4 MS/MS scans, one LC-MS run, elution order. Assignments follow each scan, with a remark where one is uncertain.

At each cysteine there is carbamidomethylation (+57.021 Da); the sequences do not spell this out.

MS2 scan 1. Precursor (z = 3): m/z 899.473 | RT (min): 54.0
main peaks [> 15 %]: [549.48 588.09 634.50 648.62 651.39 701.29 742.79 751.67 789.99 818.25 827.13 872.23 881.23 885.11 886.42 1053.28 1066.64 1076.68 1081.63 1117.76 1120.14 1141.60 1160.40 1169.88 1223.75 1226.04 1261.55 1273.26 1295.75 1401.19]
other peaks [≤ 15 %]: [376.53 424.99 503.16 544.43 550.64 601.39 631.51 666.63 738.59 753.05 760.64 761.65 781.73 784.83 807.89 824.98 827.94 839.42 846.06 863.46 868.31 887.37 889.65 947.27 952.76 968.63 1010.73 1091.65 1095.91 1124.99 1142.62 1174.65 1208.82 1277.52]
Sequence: M(ox)NPIGKVPVLETPEGPIFESNAIAR picked at isotope +1 0.60; M(ox)N(deam)PIGKVPVLETPEGPIFESNAIAR 0.20
A deamidated peptide is hard to tell from a heavier isotope of the unmodified one.
Fragment annotation for the first candidate: {"y5+": 544.43, "y11++": 588.09, "y6+": 631.51, "b12++": 648.62, "y13++": 701.29, "b7-H2O+": 738.59, "y14++": 751.67, "y7+": 760.64, "b14++": 761.65, "b15++": 789.99, "b17-H2O++": 886.42, "y8-H2O+": 889.65, "b9+": 952.76, "b18++": 968.63, "b20++": 1076.68, "y10+": 1117.76, "b22-H2O++ or y22-H2O++": 1160.40, "y11+": 1174.65, "b23++": 1226.04, "b24++": 1261.55, "b12+": 1295.75}

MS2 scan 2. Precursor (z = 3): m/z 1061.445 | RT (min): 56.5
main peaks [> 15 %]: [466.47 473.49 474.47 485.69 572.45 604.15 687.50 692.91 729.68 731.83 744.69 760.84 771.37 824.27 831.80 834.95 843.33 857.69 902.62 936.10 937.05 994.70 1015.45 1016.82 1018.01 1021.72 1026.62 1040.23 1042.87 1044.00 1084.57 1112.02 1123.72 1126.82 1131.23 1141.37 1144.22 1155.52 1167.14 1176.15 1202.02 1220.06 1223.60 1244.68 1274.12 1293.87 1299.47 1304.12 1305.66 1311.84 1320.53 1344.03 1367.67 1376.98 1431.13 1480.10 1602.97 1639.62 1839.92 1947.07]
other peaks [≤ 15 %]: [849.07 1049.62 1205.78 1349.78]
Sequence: EGDQLNNLHDMQCM(ox)WYDLASGDSYFR picked at isotope +1 0.40; EGDQLNNLHDMQ(deam)CM(ox)WYDLASGDSYFR 0.15; EGDQLNNLHDM(ox)Q(deam)CMWYDLASGDSYFR 0.10; EGDQLNN(deam)LHDMQCM(ox)WYDLASGDSYFR 0.10
Fragment annotation for the first candidate: {"y3+": 485.69, "y4+": 572.45, "y5+": 687.50, "y6+": 744.69, "b7+": 771.37, "y7+": 831.80, "y8+": 902.62, "b15-H2O++": 936.10, "b9+": 1021.72, "b16++": 1026.62, "b19++": 1176.15, "y11+": 1293.87, "b22++": 1305.66, "y21++": 1320.53, "y22++": 1376.98, "y12+": 1480.10}

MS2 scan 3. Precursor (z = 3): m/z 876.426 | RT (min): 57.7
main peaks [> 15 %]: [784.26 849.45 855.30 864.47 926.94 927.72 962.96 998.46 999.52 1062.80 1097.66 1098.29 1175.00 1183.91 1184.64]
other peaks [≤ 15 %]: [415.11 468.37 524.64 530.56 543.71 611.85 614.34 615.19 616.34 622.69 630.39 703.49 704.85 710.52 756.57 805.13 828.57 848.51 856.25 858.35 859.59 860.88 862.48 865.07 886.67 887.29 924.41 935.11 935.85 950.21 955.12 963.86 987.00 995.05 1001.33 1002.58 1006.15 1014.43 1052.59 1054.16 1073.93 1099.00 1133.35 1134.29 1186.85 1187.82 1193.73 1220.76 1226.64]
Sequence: LM(ox)TAAQAAMEQ(deam)VYEAEYVSLHVR 0.60; LM(ox)TAAQAAMEQVYEAEYVSLHVR picked at isotope +1 0.30
A deamidated peptide is hard to tell from a heavier isotope of the unmodified one.
Fragment annotation for the first candidate: {"b4-H2O+": 415.11, "b6-H2O+": 614.34, "b7+": 703.49, "y6+": 710.52, "y15++": 927.72, "y16++": 962.96, "y17++": 998.46, "y8+": 1002.58, "b19++": 1052.59, "y18++": 1062.80, "y19++": 1098.29, "y20++": 1133.35, "y21++": 1183.91}

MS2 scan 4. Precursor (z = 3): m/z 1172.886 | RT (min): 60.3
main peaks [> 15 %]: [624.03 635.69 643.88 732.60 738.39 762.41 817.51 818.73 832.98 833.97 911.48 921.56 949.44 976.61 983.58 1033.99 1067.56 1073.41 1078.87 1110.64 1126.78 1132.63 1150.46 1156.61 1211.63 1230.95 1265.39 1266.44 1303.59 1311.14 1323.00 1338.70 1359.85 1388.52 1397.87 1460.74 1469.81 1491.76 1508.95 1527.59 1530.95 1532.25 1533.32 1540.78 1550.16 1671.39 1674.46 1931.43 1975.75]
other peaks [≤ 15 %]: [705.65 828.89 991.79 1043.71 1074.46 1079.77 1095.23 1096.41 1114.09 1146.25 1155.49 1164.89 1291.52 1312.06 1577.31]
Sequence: WNYDGSSTGQAPGEDSEVILYPQ(deam)AIFRDPFR 0.70
Fragment annotation: {"y12++": 762.41, "b8+": 911.48, "y16++": 976.61, "y17++": 1033.99, "b10+": 1096.41, "b21-H2O++ or y19++": 1126.78, "y9+": 1150.46, "y23++ or b13-H2O+": 1303.59, "y25++": 1397.87, "y27-H2O++": 1460.74, "y27++": 1469.81, "y28++": 1527.59, "b28-H2O++": 1540.78, "b28++": 1550.16, "b19-H2O+": 1975.75}

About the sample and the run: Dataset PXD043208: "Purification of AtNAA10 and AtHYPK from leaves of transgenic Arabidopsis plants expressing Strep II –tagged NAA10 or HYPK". The sample was obtained from Arabidopsis thaliana. Recorded for this sample: material: leaf; time: 6 weeks after germination; medium: soil, short-day; extract: Strep-Tactin XT affinity pull-down eluate. Digestion enzyme: trypsin. Instrument = Q Exactive HF; fragmentation = CID. The fragment scans are low resolution (about ±0.5 m/z).